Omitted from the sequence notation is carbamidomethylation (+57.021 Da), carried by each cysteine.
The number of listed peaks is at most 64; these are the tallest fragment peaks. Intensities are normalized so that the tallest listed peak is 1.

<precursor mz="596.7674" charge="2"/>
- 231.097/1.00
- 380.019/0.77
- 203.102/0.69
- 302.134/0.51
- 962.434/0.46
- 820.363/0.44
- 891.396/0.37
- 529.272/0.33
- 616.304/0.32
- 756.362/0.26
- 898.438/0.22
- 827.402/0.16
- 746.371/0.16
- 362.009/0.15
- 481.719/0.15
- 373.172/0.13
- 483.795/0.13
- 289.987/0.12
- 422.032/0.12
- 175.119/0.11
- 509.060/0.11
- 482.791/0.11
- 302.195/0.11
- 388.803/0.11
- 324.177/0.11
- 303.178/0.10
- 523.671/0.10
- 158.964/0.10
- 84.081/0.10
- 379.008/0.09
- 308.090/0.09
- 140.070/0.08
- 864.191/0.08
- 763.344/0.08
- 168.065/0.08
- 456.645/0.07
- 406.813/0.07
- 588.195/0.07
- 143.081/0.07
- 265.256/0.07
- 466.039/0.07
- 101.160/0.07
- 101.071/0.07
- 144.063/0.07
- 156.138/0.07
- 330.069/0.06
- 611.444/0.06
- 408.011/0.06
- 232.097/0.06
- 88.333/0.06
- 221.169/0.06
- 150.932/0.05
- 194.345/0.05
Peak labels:
ion	m/z
y1+ +R	175.119
y3+ +GA	303.178
y5+ +PE	529.272
y6+ +S	616.304
y7+ +M(+15.99)	763.344
y8+ +G	820.363
y9+ +A	891.396
y10+ +A	962.434
y10++	481.719
b2+ +TE	231.097
b3+ +A	302.134
b4+ +A	373.172
y8-CH4SO+	756.362
y9-CH4SO+	827.402
y10-CH4SO+	898.438
a2+	203.102
internal-AA	143.081
Suggested sequence: TEAAGM(+15.99)SPEGAR
ID confidence: 0.99
Mass error: +1.0 ppm
Matched intensity: 59%
Cleavages seen: 8 of 11
From protein: VPS10 domain-containing receptor SorCS3 (Sorcs3, Q8VI51)
Residues: 100-111
Precursor neutral mass: 1191.520 Da
Residues whose order the peaks leave open: T1-E2, P8-E9, G10-A11

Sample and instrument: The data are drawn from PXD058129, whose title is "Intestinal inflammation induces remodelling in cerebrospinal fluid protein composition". Sample source (organism): Mus musculus. Recorded for this sample: material: cerebrospinal fluid; extract: ENRICH-iST bead enrichment. Digest: trypsin. Instrument | Q Exactive.